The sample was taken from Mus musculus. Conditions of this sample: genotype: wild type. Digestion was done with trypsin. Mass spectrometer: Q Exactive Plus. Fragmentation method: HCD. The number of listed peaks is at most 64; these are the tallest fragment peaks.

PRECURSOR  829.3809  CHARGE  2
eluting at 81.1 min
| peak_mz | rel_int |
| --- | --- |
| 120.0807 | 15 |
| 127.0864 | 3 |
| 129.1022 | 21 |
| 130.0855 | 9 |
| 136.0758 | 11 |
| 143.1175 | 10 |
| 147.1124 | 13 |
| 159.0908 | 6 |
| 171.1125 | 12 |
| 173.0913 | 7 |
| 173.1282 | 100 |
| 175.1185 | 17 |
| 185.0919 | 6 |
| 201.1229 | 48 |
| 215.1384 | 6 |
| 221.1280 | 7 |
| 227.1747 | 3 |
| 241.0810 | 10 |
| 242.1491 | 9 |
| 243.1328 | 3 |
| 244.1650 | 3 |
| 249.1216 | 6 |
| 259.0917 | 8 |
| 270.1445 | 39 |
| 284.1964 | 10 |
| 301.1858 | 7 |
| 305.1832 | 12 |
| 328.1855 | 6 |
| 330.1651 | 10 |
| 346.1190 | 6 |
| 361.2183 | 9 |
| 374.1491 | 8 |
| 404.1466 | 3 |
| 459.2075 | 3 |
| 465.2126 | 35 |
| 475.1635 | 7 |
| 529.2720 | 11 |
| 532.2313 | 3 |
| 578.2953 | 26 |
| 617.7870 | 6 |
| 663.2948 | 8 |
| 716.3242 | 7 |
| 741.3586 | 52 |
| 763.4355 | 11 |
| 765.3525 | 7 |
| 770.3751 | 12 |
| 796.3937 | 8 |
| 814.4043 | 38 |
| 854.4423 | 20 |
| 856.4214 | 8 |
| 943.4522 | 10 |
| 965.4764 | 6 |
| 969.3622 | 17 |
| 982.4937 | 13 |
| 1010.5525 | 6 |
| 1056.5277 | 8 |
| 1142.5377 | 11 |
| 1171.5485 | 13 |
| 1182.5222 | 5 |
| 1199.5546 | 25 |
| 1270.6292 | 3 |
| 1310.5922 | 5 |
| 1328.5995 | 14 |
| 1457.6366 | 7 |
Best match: SLEEGC(cam)QIYLC(cam)GTK [high]
Mods: carbamidomethylation on C6 and carbamidomethylation on C11 | Molecular formula: C69H112N18O25S2 | Calculated mass: 1656.7487 Da | Backbone bonds with an ion: 11 of 13 | Observed mass: 1656.747 Da | Stretches of unproven order: S1-L2, G12-T13
Marked peaks: {"y1-H2O": 129.1022, "y1-NH3": 130.0855, "immonium Y": 136.0758, "y1": 147.1124, "a2": 173.1282, "b2": 201.1229, "internal-LE-CO": 215.1384, "internal-EE-H2O": 241.0810, "internal-QI": 242.1491, "internal-LE": 243.1328, "internal-EE": 259.0917, "y3": 305.1832, "b3": 330.1651, "internal-GC(cam)Q": 346.1190, "b4": 459.2075, "y4": 465.2126, "y5": 578.2953, "y6": 741.3586, "y7": 854.4423, "y8-NH3": 965.4764, "y8": 982.4937, "y9": 1142.5377, "y10-NH3": 1182.5222, "y10": 1199.5546, "y11-H2O": 1310.5922, "y11": 1328.5995, "y12": 1457.6366}